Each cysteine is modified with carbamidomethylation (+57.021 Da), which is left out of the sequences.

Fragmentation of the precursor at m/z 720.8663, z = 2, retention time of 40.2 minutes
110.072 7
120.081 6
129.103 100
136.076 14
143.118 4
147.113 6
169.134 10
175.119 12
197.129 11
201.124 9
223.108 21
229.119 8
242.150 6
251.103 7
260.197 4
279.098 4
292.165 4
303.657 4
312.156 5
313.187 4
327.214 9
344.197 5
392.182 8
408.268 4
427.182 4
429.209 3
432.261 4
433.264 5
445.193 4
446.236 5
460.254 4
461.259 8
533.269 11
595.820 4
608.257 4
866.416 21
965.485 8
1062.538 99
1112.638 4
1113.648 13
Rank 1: SYKPVFWSPSSR
Estimated confidence: firm
Other contenders: n/a
Theoretical neutral mass: 1439.7197 Da
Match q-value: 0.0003
From protein: Isoleucine--tRNA ligase, mitochondrial (IARS2, Q9NSE4)
Protein positions: 239-250
Species: Homo sapiens
Measured neutral mass: 1439.718 Da
Order not fixed by the main ion series: S1-Y2, F6-W7, P9-S11
Identified fragments: 175.119 = y1+; 446.236 = y4+; 533.269 = y5+; 866.416 = y7+; 965.485 = y8+; 1062.538 = y9+; 595.820 = y10++; 251.103 = b2+; 429.209 = y4-NH3+; 223.108 = a2+; 169.134 = internal-PV-CO; 197.129 = internal-PV; 292.165 = internal-YK; 344.197 = internal-PVF; 120.081 = F immonium; 136.076 = Y immonium

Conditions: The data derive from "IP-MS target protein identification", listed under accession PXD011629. Proteolytic enzyme: trypsin. Fragmentation technique: HCD.